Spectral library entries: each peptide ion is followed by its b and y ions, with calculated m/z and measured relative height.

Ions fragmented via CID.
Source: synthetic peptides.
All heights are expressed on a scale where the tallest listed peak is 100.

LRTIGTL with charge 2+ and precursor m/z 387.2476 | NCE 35
642.393, 100% (b6)
484.324, 44% (b4)
132.102, 28% (y1)
541.346, 21% (b5)
321.700, 18% (b6^2+)
290.171, 14% (y3)
504.303, 11% (y5)
233.150, 11% (y2)
270.192, 11% (b2)
660.404, 5% (y6)
371.240, 4% (b3)
271.176, 2% (b5^2+)
403.255, 1% (y4)
330.706, 1% (y6^2+)
242.666, 1% (b4^2+)

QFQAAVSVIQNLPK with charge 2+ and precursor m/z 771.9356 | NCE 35
898.536, 100% (y8)
997.604, 43% (y9)
712.435, 42% (y6)
645.336, 23% (b6)
1299.706, 22% (b12)
1068.641, 21% (y10)
599.351, 21% (y5)
811.504, 19% (y7)
1139.678, 17% (y11)
244.166, 15% (y2)
471.293, 14% (y4)
1267.737, 10% (y12)
546.267, 9% (b5)
944.520, 7% (b9)
831.436, 7% (b8)
357.250, 6% (y3)
732.367, 6% (b7)
1072.579, 6% (b10)
404.193, 6% (b3)
634.372, 5% (y12^2+)
1186.621, 5% (b11)
475.230, 4% (b4)
276.134, 4% (b2)
707.906, 2% (y13^2+)
1396.758, 1% (b13)
499.306, 1% (y9^2+)
406.255, 1% (y7^2+)
570.343, 1% (y11^2+)
1414.805, 1% (y13)
449.771, 1% (y8^2+)

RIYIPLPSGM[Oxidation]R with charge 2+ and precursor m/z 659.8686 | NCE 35
756.477, 100% (b6)
546.340, 85% (b4)
1162.629, 38% (y10)
773.397, 33% (y7)
643.393, 16% (b5)
1144.618, 16% (b10)
433.256, 13% (b3)
563.261, 12% (y5)
1049.545, 9% (y9)
940.561, 8% (b8)
997.583, 7% (b9)
499.295, 7% (b9^2+)
270.192, 4% (b2)
886.482, 4% (y8)
572.813, 4% (b10^2+)
466.208, 3% (y4)
676.345, 3% (y6)
387.202, 2% (y7^2+)
427.268, 2% (b7^2+)
853.529, 2% (b7)
379.176, 2% (y3)
322.154, 2% (y2)
322.200, 2% (b5^2+)
282.134, 1% (y5^2+)
525.276, 1% (y9^2+)

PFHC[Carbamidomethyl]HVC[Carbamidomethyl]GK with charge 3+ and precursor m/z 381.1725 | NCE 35
364.165, 100% (y3)
449.195, 79% (y7^2+)
522.729, 68% (y8^2+)
463.233, 28% (y4)
340.142, 18% (b5^2+)
389.676, 13% (b6^2+)
245.128, 12% (b2)
498.202, 11% (b8^2+)
271.613, 9% (b4^2+)
469.692, 8% (b7^2+)
760.323, 5% (y6)
600.292, 5% (y5)
147.113, 5% (y1)
232.120, 4% (y4^2+)
542.218, 4% (b4)
204.134, 2% (y2)
679.277, 2% (b5)
380.665, 1% (y6^2+)
778.345, 1% (b6)
191.597, 1% (b3^2+)
182.586, 1% (y3^2+)
897.382, 1% (y7)
382.187, 1% (b3)